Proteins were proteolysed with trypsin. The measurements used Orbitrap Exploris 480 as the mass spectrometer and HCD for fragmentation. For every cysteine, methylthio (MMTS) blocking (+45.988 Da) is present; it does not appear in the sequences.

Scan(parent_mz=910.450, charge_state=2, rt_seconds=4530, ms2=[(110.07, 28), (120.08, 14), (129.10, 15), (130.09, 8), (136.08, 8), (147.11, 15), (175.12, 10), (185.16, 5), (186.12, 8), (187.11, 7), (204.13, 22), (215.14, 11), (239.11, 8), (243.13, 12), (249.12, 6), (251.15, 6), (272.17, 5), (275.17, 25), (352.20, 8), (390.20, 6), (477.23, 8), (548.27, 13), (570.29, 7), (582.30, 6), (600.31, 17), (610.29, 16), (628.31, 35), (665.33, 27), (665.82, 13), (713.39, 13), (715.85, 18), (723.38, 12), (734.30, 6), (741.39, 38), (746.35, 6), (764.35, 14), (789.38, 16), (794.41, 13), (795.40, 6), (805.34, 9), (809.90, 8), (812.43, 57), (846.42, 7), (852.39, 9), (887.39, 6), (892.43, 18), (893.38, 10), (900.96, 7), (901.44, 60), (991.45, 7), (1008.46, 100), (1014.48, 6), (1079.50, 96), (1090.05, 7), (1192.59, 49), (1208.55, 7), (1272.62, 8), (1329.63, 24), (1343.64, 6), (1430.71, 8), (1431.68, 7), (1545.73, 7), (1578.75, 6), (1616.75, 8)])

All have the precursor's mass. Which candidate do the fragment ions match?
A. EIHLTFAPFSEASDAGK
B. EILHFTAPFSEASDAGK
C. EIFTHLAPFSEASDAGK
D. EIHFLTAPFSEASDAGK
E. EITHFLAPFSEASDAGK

Option C. b and y ions with a match: 19 for A, 19 for B, 23 for C, 19 for D and 21 for E.

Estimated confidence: almost certain
Fragment assignments: {"immonium H": 110.07, "immonium F": 120.08, "y1-H2O": 129.10, "y1-NH3": 130.09, "y1": 147.11, "y2-H2O": 186.12, "y2-NH3": 187.11, "y2": 204.13, "a2": 215.14, "int(TH)": 239.11, "b2": 243.13, "int(FT)": 249.12, "int(HL)": 251.15, "y3": 275.17, "int(THL)": 352.20, "b3": 390.20, "y5": 477.23, "y6": 548.27, "a5": 600.31, "b5-H2O": 610.29, "b5": 628.31, "y13^2": 665.33, "a6": 713.39, "b13^2": 715.85, "b6-H2O": 723.38, "b6": 741.39, "y8": 764.35, "y15^2": 789.38, "b7-H2O": 794.41, "b7": 812.43, "prec-H2O^2": 901.44, "y10-NH3": 991.45, "y10": 1008.46, "y11": 1079.50, "y12": 1192.59, "b11": 1272.62, "y13": 1329.63, "b12": 1343.64, "b13": 1430.71, "b14": 1545.73, "b15": 1616.75}